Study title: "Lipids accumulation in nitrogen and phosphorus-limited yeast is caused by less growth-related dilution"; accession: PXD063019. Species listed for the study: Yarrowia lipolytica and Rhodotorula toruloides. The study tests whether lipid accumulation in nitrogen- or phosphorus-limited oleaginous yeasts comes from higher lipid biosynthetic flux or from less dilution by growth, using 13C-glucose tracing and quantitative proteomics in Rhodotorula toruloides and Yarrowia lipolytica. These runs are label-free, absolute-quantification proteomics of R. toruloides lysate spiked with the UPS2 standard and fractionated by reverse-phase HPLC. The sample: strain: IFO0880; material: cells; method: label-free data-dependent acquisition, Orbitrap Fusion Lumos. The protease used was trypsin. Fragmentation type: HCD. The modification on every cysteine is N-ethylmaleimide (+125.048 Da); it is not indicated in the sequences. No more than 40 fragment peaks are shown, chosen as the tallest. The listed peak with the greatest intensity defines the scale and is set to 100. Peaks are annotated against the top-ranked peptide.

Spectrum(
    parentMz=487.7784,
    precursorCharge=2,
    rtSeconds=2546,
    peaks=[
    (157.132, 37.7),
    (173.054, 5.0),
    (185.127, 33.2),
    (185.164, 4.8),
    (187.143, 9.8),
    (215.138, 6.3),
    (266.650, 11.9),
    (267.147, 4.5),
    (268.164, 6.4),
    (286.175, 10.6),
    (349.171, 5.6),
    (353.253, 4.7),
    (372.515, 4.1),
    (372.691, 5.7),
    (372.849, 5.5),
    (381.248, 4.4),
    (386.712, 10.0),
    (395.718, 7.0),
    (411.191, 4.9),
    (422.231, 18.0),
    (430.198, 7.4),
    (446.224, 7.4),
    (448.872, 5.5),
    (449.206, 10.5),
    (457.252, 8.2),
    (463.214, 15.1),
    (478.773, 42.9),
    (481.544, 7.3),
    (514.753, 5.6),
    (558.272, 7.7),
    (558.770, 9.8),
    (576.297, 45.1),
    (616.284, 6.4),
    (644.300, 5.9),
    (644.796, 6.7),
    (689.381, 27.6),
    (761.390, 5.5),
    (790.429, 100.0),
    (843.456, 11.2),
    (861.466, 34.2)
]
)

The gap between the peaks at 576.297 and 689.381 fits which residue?
The gap is 113.084, which matches leucine or isoleucine (L/I), residue mass 113.084.

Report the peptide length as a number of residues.
The peptide is 9 residues long.

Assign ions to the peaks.
* 157.132 = a(2)
* 185.127 = b(2)
* 187.143 = int(TL-CO)
* 215.138 = int(TL)
* 268.164 = b(3)-H2O
* 286.175 = b(3)
* 349.171 = y(3)
* 381.248 = b(4)-H2O
* 386.712 = y(7)-H2O++
* 395.718 = y(7)++
* 422.231 = y(8)-H2O++
* 463.214 = y(4)
* 478.773 = prec-H2O++
* 576.297 = y(5)
* 689.381 = y(6)
* 790.429 = y(7)
* 843.456 = y(8)-H2O
* 861.466 = y(8)

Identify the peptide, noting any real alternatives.
1. LATLLNSDK, probability 99%